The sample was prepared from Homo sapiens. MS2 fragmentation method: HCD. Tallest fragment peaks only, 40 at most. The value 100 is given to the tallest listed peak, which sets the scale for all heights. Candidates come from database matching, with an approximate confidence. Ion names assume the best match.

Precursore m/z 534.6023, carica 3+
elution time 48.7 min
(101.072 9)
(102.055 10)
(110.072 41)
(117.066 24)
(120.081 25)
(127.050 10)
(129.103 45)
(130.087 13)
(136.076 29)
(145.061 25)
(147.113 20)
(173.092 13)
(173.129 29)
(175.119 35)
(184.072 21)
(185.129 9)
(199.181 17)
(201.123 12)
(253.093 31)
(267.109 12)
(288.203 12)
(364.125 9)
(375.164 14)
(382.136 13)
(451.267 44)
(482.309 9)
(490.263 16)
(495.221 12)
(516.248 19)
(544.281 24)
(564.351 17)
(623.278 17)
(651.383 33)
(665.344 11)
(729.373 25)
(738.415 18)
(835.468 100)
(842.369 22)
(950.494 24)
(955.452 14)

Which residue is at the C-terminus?
Arginine, symbol R.

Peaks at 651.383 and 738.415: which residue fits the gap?
The spacing comes out at 87.032. That corresponds to serine (S), residue mass 87.032.

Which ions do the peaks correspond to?
175.119 y1 +R
288.203 y2 +L
451.267 y3 +Y
564.351 y4 +I
651.383 y5 +S
738.415 y6 +S
835.468 y7 +P
950.494 y8 +D
544.281 y9++ +H
665.344 y11++ +LE
729.373 y13++ +GA
145.061 b2 +GS
127.050 b2-H2O
184.072 b3-H2O
375.164 b8-H2O++
117.066 a2
173.129 SI-CO internal
185.129 AL internal
201.123 SI internal
253.093 HD internal
267.109 EH internal
364.125 EHD-H2O internal
382.136 EHD internal
495.221 LEHD internal
102.055 immonium E
110.072 immonium H
136.076 immonium Y

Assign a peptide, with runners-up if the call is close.
GSGALEHDPSSIYLR, probability 99%